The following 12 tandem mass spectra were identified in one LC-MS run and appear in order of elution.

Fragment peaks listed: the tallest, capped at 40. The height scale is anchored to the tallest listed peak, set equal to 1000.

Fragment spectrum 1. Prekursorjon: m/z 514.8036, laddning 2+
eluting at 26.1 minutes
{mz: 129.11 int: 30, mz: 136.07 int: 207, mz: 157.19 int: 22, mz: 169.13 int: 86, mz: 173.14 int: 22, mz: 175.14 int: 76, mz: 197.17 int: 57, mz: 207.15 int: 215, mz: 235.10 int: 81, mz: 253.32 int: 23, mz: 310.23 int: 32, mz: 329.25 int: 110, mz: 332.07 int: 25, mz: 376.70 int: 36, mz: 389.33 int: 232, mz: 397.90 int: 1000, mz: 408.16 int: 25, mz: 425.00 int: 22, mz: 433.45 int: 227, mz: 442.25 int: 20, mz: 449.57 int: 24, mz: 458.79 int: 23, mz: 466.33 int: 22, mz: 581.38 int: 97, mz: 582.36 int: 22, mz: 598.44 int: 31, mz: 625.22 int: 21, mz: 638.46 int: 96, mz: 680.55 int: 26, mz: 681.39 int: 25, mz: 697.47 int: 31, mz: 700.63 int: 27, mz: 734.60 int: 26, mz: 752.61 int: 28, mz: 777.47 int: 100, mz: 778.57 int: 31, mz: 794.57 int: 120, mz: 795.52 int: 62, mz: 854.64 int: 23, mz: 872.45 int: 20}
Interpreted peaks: y1-H2O 157.19 | y1 175.14 | a2 207.15 | b2 235.10 | y3 329.25 | b3 332.07 | y7 2+ 397.90 | y8 2+ 433.45 | y5-NH3 581.38 | y5-NH3 13C 582.36 | y5 598.44 | y6-NH3 680.55 | y6 697.47 | y7-NH3 777.47 | y7-NH3 13C 778.57 | y7 794.57 | y7 13C 795.52 | b8 854.64
Interpretation: YAPVIRPGR - almost certain

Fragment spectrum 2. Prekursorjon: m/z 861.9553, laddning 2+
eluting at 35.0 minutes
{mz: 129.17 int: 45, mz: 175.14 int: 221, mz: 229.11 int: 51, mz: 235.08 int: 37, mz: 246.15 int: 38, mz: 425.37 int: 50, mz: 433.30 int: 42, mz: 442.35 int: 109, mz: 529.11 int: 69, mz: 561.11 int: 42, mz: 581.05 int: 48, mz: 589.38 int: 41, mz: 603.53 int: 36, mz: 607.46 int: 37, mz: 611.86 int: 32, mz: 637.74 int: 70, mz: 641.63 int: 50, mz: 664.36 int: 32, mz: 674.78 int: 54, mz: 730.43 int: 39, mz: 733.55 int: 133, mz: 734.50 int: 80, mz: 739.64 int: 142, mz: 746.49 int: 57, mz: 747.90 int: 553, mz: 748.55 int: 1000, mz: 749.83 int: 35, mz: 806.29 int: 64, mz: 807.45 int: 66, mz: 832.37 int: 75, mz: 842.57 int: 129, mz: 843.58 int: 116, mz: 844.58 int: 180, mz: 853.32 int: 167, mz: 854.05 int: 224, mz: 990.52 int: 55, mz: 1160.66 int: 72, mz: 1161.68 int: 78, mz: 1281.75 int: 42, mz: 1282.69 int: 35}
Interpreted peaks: y1 175.14 | y2 246.15 | y4-NH3 425.37 | b4 433.30 | y4 442.35 | y12 2+ 589.38 | y7 733.55 | y7 13C 734.50 | y15 2+ 747.90 | precursor-H2O 2+ 853.32 | b10 990.52 | y12-NH3 1160.66 | b13 1281.75 | b13 13C 1282.69
Interpretation: LDFGIGSGSRPGHPVAR - almost certain

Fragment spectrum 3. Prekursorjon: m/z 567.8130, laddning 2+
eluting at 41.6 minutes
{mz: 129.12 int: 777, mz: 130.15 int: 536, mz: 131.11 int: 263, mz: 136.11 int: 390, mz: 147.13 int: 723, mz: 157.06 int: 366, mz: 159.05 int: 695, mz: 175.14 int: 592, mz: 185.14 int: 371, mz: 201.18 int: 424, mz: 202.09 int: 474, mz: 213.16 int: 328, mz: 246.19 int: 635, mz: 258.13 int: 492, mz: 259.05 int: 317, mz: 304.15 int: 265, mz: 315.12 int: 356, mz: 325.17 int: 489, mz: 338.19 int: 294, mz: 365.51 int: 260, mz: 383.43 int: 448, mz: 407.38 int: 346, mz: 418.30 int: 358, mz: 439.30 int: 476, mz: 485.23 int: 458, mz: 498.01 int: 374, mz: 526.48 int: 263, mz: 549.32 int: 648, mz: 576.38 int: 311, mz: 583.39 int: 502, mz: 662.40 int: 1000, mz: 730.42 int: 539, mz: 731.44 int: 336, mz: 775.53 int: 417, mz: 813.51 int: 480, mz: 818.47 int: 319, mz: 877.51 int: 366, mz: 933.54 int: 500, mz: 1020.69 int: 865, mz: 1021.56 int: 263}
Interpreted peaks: y1-H2O 129.12 | y1 147.13 | b2 202.09 | y2 246.19 | y4 418.30 | y5 549.32 | y6 662.40 | y7 775.53 | y9 933.54
Interpretation: SNGTIIMATVK - almost certain

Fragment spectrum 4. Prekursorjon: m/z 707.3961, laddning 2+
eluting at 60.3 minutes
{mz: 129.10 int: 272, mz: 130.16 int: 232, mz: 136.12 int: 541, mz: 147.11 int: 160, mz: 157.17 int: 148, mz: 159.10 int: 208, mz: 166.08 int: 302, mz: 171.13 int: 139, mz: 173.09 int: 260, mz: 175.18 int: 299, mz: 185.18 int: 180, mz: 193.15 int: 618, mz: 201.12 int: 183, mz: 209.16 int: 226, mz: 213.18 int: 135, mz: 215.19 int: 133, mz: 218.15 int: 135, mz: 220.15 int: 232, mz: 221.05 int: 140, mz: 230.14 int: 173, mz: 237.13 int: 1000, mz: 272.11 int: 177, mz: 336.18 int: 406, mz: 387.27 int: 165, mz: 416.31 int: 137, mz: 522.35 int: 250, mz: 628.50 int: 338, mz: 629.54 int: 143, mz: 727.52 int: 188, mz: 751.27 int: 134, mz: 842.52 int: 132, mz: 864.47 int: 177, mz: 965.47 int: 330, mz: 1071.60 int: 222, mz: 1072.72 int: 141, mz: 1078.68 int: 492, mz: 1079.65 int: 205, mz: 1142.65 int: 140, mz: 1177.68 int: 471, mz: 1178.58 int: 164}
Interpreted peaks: imm(Y) 136.12 | y1-H2O 157.17 | y1 175.18 | a2 209.16 | b2-NH3 220.15 | b2 237.13 | b3 336.18 | y4 522.35 | y6 751.27 | y7 864.47 | y8 965.47 | y9 1078.68 | y9 13C 1079.65 | y10 1177.68 | y10 13C 1178.58
Interpretation: VHVITINDYLAR - almost certain

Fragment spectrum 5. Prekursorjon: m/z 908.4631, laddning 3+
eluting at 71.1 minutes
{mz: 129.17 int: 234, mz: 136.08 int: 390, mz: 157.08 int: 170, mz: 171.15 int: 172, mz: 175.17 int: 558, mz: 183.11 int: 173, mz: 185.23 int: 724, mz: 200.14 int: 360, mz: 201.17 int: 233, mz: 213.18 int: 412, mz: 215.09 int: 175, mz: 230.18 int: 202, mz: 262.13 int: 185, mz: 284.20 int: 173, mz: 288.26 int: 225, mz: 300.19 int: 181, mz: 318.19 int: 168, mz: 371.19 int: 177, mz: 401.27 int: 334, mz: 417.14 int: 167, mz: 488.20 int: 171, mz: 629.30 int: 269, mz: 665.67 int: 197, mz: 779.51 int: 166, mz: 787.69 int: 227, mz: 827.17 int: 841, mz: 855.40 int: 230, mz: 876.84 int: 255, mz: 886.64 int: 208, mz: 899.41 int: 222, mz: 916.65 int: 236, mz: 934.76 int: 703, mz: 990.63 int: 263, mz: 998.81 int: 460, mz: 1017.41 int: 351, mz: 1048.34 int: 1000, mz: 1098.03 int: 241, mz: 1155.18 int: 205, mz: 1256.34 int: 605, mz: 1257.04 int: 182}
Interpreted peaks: y1-H2O 157.08 | y1 175.17 | a2 185.23 | b2 213.18 | b3 300.19 | y3-H2O 371.19 | b6 629.30 | y16 2+ 827.17 | y18 2+ 934.76 | y19 2+ 998.81 | y20 2+ 1048.34 | y21 2+ 1098.03 | y22 2+ 1155.18 | y24 2+ 1256.34
Interpretation: VISDDVVQSQPWTGRPGAALGEAVDR - highly likely

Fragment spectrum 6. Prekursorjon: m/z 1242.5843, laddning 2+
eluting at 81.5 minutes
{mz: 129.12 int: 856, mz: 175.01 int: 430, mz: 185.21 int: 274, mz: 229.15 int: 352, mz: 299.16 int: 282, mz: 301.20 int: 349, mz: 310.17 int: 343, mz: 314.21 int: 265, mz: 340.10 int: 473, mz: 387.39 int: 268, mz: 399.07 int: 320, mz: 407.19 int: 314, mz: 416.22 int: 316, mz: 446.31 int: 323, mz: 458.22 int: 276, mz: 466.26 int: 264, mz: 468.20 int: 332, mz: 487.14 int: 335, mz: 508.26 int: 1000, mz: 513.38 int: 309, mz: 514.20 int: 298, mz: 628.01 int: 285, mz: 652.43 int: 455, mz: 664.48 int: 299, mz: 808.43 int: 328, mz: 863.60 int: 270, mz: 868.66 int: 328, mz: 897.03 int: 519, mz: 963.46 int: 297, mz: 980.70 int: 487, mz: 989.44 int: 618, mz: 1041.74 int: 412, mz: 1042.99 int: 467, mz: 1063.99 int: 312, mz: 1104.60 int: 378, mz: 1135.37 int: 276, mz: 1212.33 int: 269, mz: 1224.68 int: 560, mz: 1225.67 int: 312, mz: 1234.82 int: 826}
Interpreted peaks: y1 175.01 | b3 407.19 | y4 466.26 | b4 508.26 | y5 652.43 | y8-NH3 963.46 | y8 980.70 | y18 2+ 989.44 | y10 1224.68 | y10 13C 1225.67
Interpretation: YDKTPNQGVGAEMIAEQWGFSR - highly likely

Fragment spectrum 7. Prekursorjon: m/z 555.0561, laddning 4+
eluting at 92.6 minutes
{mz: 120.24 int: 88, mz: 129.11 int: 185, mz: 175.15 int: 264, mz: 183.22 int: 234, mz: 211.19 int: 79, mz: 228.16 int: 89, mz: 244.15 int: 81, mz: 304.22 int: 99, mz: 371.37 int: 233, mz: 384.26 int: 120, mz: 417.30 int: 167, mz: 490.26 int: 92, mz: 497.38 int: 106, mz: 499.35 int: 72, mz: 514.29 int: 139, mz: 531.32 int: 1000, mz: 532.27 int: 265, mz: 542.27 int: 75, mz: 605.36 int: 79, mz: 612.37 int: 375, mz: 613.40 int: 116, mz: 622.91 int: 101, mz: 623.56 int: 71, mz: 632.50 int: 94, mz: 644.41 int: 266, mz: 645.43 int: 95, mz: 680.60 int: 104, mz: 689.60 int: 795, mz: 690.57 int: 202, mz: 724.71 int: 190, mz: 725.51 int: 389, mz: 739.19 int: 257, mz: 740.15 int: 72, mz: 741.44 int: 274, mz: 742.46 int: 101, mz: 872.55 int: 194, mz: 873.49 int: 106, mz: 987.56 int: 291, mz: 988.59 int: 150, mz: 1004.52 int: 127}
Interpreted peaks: imm(F) 120.24 | a1 129.11 | y1 175.15 | a2 228.16 | y2 304.22 | y6 2+ 371.37 | b3 384.26 | y3 417.30 | b4 497.38 | y4-NH3 514.29 | y4 531.32 | y4 13C 532.27 | b5 612.37 | b5 13C 613.40 | b10-H2O 2+ 622.91 | y5 644.41 | y5 13C 645.43 | b11-H2O 2+ 680.60 | b11 2+ 689.60 | b6 725.51 | b12 2+ 739.19 | y6 741.44 | y6 13C 742.46 | b7 872.55 | b7 13C 873.49 | b8 987.56 | b8 13C 988.59
Interpretation: RVQLDLFDKFDVPINLER - almost certain

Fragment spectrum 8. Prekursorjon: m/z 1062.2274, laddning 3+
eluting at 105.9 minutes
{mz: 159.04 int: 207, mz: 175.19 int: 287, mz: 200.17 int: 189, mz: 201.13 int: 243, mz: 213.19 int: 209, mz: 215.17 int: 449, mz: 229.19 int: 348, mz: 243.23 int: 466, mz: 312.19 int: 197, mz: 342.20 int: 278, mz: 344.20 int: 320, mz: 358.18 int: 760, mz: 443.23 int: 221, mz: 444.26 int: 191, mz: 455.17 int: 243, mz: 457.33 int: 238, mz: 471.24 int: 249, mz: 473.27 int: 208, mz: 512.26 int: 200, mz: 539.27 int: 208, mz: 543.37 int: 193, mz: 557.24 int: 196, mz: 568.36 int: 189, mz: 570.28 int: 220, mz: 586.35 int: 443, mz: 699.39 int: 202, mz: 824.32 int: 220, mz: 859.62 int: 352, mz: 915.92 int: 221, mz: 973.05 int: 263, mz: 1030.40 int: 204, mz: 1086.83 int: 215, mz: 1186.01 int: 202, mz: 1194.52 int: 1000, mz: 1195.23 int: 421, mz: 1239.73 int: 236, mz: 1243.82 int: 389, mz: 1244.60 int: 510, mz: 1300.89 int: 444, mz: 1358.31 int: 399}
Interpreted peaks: imm(W) 159.04 | y1 175.19 | a2 215.17 | b2 243.23 | b3 358.18 | a4 or b8 2+ 443.23 | b4 471.24 | b5-H2O 568.36 | y8 2+ 570.28 | b5 586.35 | b6 699.39 | y13 2+ 824.32 | y14 2+ 859.62 | y15 2+ 915.92 | y18 2+ 1086.83 | y20 2+ 1194.52 | y21 2+ 1243.82
Interpretation: LEDLDLVSQDLLIAHAGELEKFQWFVR - highly likely

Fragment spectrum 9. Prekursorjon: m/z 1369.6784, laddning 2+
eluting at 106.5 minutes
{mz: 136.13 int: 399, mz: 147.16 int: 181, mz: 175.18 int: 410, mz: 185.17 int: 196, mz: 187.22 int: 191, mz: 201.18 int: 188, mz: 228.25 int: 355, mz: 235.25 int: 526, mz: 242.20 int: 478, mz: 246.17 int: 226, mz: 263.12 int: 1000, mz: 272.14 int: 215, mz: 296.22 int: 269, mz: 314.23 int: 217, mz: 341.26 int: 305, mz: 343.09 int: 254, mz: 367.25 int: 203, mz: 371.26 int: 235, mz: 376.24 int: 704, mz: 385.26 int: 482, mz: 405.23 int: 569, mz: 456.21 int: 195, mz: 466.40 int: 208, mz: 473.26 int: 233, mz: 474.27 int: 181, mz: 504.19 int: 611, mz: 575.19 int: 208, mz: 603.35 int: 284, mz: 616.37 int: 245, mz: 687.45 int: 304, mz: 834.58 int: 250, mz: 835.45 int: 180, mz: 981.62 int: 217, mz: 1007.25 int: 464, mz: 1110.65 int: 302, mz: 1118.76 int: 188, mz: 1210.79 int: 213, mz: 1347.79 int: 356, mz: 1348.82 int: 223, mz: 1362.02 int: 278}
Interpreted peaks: imm(Y) 136.13 | y1 175.18 | a2 235.25 | b2-NH3 246.17 | b2 263.12 | b3 376.24 | b4 504.19 | b5 603.35 | y5 616.37 | y6 687.45 | y7 834.58 | y8 981.62 | y9 1110.65
Interpretation: VYLQVLDMSDLDHVEFFANEVVR - almost certain

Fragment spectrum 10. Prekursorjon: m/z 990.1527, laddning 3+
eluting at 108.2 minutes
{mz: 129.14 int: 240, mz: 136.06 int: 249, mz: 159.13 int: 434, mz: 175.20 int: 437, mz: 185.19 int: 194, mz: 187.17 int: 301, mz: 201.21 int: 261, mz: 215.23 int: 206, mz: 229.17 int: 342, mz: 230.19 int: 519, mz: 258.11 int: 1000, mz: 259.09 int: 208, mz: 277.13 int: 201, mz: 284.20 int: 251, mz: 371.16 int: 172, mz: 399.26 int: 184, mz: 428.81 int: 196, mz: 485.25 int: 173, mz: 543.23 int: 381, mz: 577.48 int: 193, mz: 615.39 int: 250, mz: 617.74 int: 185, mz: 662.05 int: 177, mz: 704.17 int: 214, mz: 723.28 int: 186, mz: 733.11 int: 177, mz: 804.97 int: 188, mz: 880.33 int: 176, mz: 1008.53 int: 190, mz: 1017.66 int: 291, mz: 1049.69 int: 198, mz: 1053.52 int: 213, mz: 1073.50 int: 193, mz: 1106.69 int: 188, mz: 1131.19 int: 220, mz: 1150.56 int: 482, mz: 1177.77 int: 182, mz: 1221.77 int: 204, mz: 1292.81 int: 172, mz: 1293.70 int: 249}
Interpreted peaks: imm(Y) 136.06 | imm(W) 159.13 | y1 175.20 | y2-NH3 229.17 | a2 230.19 | b2 258.11 | b3 371.16 | y5 543.23 | b5 615.39 | y10 1150.56 | y23 2+ 1177.77 | y11 1221.77 | y12 1292.81
Interpretation: AWIDESYAGATVADILAALQNHDAPEAR - highly likely

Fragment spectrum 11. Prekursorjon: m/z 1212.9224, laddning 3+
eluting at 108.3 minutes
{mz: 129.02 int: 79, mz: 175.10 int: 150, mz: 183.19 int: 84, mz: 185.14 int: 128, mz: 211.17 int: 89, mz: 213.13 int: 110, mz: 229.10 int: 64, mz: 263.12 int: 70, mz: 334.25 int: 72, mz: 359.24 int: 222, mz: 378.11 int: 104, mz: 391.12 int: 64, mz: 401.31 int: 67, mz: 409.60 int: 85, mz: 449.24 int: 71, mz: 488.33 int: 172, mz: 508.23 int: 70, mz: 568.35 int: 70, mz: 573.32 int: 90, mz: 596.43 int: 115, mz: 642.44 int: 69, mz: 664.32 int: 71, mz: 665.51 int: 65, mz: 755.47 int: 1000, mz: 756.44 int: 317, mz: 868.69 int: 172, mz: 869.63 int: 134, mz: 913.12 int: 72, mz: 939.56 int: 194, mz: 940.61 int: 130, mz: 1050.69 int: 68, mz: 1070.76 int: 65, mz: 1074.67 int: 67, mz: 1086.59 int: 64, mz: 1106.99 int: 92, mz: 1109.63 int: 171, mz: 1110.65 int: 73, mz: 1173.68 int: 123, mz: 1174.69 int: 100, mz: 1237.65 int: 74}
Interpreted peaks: y1 175.10 | y2-NH3 229.10 | b3 334.25 | y3 359.24 | y7 2+ 378.11 | b4 449.24 | y4 488.33 | a5 568.35 | y7 755.47 | y7 13C 756.44 | y8 868.69 | y9 939.56 | y9 13C 940.61 | y10 1086.59 | y11 1173.68 | y11 13C 1174.69
Interpretation: ADFDFIDQFIADHAIDVATTEQSM(ox)ALPAVEIAR - highly likely

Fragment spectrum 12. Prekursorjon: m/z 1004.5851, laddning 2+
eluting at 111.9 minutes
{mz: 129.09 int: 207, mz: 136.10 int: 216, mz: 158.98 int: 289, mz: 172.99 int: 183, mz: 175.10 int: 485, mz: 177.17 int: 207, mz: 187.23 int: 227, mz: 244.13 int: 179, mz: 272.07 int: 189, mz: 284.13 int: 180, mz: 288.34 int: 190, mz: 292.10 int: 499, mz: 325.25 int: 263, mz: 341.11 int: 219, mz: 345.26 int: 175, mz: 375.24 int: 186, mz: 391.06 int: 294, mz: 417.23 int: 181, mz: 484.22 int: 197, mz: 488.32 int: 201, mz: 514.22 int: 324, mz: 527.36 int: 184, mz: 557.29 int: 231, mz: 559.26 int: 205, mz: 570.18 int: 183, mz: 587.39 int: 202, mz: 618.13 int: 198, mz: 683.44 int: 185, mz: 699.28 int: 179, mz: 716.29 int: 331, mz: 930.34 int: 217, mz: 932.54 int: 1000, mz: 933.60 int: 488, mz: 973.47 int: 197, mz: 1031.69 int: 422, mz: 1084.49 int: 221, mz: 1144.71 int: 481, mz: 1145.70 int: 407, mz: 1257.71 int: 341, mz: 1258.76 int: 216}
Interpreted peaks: imm(Y) 136.10 | y1 175.10 | y2 288.34 | b3 292.10 | y3-H2O 341.11 | b4 391.06 | y5 559.26 | b6-NH3 587.39 | y8 932.54 | y8 13C 933.60 | y9 1031.69 | y10 1144.71 | y10 13C 1145.70 | y11 1257.71 | y11 13C 1258.76
Interpretation: SGFVVNFLLVPYLLSAIR - almost certain

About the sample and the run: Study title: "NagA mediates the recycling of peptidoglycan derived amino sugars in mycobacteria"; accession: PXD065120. This one is from Mycolicibacterium smegmatis. Sample conditions: material: whole cells; medium: Middlebrook 7H9; time: mid-exponential phase (OD600 0.8); genotype: wild type. Digestion: trypsin. Instrument = Orbitrap Fusion. The fragment scans are low resolution (about ±0.5 m/z).